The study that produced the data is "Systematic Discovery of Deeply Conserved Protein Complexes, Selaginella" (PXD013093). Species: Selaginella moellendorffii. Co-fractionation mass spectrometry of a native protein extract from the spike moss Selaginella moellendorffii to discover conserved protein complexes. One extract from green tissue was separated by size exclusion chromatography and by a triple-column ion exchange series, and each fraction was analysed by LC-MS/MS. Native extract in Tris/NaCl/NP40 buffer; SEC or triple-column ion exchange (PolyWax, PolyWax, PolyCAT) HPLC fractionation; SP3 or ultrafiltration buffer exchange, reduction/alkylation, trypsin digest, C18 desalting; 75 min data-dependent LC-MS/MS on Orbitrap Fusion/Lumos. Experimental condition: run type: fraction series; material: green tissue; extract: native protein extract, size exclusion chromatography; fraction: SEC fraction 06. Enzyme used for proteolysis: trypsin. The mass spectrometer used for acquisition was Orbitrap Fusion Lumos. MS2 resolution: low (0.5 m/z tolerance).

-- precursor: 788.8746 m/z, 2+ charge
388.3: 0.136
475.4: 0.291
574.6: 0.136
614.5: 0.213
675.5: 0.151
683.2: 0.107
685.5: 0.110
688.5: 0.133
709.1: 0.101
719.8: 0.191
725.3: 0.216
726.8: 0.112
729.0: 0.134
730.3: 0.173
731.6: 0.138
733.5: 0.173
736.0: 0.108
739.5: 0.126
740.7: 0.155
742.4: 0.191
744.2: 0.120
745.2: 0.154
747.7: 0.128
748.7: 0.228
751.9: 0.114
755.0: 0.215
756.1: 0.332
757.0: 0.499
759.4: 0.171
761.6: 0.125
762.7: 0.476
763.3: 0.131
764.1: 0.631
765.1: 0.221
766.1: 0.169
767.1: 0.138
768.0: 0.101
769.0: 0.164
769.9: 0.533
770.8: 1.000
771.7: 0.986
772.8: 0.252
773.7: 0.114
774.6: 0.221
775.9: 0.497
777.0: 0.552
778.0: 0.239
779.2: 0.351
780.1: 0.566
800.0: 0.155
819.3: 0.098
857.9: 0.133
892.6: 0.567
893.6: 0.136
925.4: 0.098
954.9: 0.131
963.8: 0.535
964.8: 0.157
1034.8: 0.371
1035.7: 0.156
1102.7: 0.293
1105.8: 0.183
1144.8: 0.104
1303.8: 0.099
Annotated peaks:
388.3	y3
475.4	y4
574.6	y5
688.5	y6
892.6	y8
963.8	y9
1034.8	y10
1105.8	y11
739.5	y14++
614.5	b6
685.5	b7
742.4	b8
1102.7	b11
1303.8	b13
780.1	prec-H2O++
893.6	y8 M+1
964.8	y9 M+1
1035.7	y10 M+1
Assignment: VDQEAAAGM[Oxidation]NVSNVR
How sure: 99%
Also possible: none
Monoisotopic mass: 1575.7311 Da
Precursor mass error: +2.2 ppm
Matched intensity: 28%
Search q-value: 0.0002
Neutral mass: 1575.735 Da
Stretches of unproven order: D2-E4, V14-R15